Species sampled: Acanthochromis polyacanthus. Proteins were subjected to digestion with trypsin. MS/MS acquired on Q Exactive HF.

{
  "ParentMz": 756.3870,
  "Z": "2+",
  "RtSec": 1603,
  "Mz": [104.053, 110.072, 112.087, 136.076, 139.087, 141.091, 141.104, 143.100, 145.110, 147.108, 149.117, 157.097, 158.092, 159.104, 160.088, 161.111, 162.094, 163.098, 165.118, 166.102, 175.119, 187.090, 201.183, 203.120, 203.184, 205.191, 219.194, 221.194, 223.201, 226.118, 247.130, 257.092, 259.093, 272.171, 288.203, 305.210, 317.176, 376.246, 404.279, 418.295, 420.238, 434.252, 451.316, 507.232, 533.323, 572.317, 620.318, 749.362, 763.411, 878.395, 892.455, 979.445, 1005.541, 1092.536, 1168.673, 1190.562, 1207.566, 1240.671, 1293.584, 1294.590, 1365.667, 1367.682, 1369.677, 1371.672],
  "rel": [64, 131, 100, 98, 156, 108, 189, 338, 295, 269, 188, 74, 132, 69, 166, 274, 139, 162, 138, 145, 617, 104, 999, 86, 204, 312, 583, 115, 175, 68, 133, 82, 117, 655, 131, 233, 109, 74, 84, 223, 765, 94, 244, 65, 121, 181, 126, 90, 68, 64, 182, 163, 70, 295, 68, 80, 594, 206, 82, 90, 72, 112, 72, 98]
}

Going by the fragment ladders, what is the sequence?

The precursor, m/z 756.3870 with charge state 2+, has neutral mass 1510.759 Da.

y ions in order from the C-terminus, measured from water plus a proton (19.018):
y1 175.119: +156.101 = R
y? 507.232: +332.113 = an open gap
y? 620.318: +113.086 = L/I
y? 749.362: +129.044 = E
y? 878.395: +129.033 = E
y? 979.445: +101.050 = T
y? 1092.536: +113.091 = L/I
Between the last y ion and the whole peptide (MH+): 419.23 = D with the terminal +304.21

b series read N-terminus first; origin at a proton (1.007):
b1 420.238: +419.231 = D with the terminal +304.21
b2 533.323: +113.085 = L/I
b4 763.411: +230.088 = a gap (could be E + T, in either order)
b5 892.455: +129.044 = E
b6 1005.541: +113.086 = L/I

Result: (itraq8)-DLTEEL[gap 332.113]R, incomplete where a mass is shown. Mass does not tell L from I, so L stands for either.

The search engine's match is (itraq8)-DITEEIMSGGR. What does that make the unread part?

332.113: MSGG, 332.115 by calculation
The peptide's calculated mass is 1510.760 Da.

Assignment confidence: 99%
Marked peaks: b1 (420.238), y1 (175.119), y10 (1092.536), whole tag (305.210), b5 (892.455), y9 (979.445), y1-NH3 (158.092), y6 (620.318), b2 (533.323), Imm-R-NH3 (112.087), y7 (749.362), b6 (1005.541), b4 (763.411), y5 (507.232), Imm-M (104.053), y8 (878.395)